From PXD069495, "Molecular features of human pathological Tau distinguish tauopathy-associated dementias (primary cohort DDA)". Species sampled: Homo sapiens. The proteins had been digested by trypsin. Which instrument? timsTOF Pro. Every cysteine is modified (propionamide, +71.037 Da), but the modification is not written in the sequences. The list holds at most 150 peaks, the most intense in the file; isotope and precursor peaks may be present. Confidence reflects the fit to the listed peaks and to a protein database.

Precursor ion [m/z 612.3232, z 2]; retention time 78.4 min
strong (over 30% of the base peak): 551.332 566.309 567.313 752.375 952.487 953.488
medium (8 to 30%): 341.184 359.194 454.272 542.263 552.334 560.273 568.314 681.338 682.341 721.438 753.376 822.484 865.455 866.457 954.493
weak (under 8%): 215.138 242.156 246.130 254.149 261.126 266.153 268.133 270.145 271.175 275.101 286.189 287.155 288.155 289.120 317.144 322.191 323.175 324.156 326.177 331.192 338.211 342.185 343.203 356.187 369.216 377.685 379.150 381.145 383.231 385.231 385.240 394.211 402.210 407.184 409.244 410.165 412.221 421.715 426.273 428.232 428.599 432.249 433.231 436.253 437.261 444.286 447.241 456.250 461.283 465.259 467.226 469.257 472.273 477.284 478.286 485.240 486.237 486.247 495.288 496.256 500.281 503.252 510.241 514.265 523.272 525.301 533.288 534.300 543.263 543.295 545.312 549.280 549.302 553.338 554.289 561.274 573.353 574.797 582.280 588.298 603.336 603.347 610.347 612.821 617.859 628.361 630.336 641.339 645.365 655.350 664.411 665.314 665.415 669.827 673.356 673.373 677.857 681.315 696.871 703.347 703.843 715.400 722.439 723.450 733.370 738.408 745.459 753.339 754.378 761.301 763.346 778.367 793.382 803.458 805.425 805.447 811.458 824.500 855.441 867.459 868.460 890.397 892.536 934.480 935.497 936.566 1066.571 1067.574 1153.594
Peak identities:
566.31 → y4
752.38 → y6
952.49 → y8
953.49 → y8 isotope
567.31 → y4 isotope
865.46 → y7
753.38 → y6 isotope
681.34 → y5
341.18 → b4-H2O
866.46 → y7 isotope
682.34 → y5 isotope
359.19 → b4
454.27 → b5-H2O
568.31 → y4 2nd isotope
954.49 → y8 2nd isotope
549.28 → y4-NH3
754.38 → y6 2nd isotope
867.46 → y7 2nd isotope
288.16 → SIS internal
254.15 → b3-H2O
342.19 → b4-H2O isotope
322.19 → y2
270.15 → SIS-H2O internal
469.26 → y3
433.23 → y7++
444.29 → a5
934.48 → y8-H2O
472.27 → b5
525.30 → b6-H2O
868.46 → y7 3rd isotope
533.29 → y9++
Peptide call: ASISIADPFFR
Assignment confidence: secure
PTMs: none | Monoisotopic mass: 1222.6346 Da | Backbone bonds with an ion: 8 of 10 | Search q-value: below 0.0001 | Precursor neutral mass: 1222.632 Da | Specificity: one end was not made by the enzyme | Order taken from the database: A1-S2, F10-R11